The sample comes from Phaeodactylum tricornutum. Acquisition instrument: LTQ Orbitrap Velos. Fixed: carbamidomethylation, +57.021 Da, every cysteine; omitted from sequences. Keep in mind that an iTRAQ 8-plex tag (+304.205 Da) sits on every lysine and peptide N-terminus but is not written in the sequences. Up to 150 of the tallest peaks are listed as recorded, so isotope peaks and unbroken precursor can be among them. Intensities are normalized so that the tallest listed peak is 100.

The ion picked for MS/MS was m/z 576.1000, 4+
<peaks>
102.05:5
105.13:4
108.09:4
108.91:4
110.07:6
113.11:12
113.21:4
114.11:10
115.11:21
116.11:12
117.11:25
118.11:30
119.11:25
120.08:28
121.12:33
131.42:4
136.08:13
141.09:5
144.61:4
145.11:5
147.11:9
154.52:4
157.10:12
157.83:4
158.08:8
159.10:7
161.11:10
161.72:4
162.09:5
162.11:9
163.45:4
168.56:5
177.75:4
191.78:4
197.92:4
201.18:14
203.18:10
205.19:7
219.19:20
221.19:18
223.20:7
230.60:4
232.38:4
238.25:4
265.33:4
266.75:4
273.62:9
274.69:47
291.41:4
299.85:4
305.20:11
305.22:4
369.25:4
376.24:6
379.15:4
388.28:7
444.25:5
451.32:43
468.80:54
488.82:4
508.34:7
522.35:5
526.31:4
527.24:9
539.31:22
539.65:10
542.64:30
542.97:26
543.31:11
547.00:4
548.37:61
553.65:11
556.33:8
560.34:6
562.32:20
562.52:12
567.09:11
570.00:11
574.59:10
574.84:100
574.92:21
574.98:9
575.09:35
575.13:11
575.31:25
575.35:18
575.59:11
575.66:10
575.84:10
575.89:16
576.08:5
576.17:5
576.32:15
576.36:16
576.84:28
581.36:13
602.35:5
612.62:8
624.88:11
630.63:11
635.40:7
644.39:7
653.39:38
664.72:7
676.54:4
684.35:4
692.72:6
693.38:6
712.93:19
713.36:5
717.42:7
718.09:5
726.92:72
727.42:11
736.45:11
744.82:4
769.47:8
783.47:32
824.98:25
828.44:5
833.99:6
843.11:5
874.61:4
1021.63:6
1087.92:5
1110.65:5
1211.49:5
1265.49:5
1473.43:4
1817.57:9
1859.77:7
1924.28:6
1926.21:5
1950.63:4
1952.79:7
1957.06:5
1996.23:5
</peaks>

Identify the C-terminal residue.
Lysine (K).

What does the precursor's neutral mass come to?
The value is 2300.371 Da, the product of (m/z − 1.00728) and 4.

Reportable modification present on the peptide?
No modifications to list.

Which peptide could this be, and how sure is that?
AKQPQSGFLTSPK
Estimated probability: 99%
Next best: none close

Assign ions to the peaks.
b8(2+) 726.92 | y2 548.37 | b3(2+) 468.80 | y2(2+) 274.69 | y1 451.32 | b7(2+) 653.39 | tag reporter 121.12 | b9(2+) 783.47 | tag reporter 118.11 | b10-H2O(2+) 824.98 | tag reporter 117.11 | tag reporter 119.11 | tag reporter 115.11 | y8-NH3(2+) 562.32 | b5(2+) 581.36 | tag reporter 113.11 | tag reporter 116.11 | y4 736.45 | b6(2+) 624.88 | b8(2+) M+1 727.42 | tag reporter 114.11 | y3 635.40 | b7-H2O(2+) 644.39 | b10(2+) 833.99 | b1 376.24 | whole tag 305.22